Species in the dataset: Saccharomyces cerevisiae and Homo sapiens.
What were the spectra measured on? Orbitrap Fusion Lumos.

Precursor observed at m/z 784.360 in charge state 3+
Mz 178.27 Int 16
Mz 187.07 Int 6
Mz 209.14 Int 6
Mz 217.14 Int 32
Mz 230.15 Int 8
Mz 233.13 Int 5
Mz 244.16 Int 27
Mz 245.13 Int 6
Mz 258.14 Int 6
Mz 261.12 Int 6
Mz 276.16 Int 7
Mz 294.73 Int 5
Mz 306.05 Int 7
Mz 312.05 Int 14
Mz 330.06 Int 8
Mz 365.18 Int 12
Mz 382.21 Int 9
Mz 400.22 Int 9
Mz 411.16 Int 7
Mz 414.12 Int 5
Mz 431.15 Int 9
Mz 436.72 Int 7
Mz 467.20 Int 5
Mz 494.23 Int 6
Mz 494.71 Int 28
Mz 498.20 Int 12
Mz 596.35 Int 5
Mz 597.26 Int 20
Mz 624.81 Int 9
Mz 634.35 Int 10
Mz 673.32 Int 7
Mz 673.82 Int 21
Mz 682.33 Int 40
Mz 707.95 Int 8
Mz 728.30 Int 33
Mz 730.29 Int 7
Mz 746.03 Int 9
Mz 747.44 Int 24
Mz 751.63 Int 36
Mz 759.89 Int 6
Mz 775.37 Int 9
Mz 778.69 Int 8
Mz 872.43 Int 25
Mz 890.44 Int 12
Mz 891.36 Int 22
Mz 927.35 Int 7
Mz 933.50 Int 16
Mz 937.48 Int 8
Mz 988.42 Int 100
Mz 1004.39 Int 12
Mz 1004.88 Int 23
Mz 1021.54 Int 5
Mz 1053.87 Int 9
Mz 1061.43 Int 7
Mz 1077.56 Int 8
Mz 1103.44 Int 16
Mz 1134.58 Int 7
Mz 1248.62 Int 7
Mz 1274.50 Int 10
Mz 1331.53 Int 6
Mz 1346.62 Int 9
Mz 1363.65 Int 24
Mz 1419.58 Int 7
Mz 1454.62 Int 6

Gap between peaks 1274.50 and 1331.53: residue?
For a gap of 57.03, the match is glycine (G), with residue mass 57.02.

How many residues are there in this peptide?
Length: 21 residues.

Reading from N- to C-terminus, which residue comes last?
Lysine [K].

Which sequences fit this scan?
KTKFEIGESGGNDPYMVSS(+79.97)PK
Certainty: very likely, 90%
Competing matches: KTKFEIGESGGNDPYMVS(+79.97)SPK (long shot, 5%)
These differ only in where the modification sits.

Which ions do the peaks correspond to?
187.07 int. GE | 230.15 b2 | 233.13 int. PY-CO | 244.16 y2 | 261.12 int. PY | 400.22 y4-H3PO4 | 411.16 y3 | 494.71 y8^2+ | 498.20 y4 | 597.26 y5 | 624.81 b12^2+ | 634.35 b5 | 673.32 b13-H2O^2+ | 673.82 b13-NH3^2+ | 682.33 b13^2+ | 728.30 y6 | 747.44 b6 | 778.69 precursor-NH3^3+ | 890.44 y8-H3PO4 | 891.36 y7 | 933.50 b8 | 988.42 y8 | 1077.56 b10 | 1103.44 y9 | 1134.58 b11 | 1248.62 b12 | 1274.50 y11 | 1331.53 y12 | 1346.62 b13-NH3 | 1363.65 b13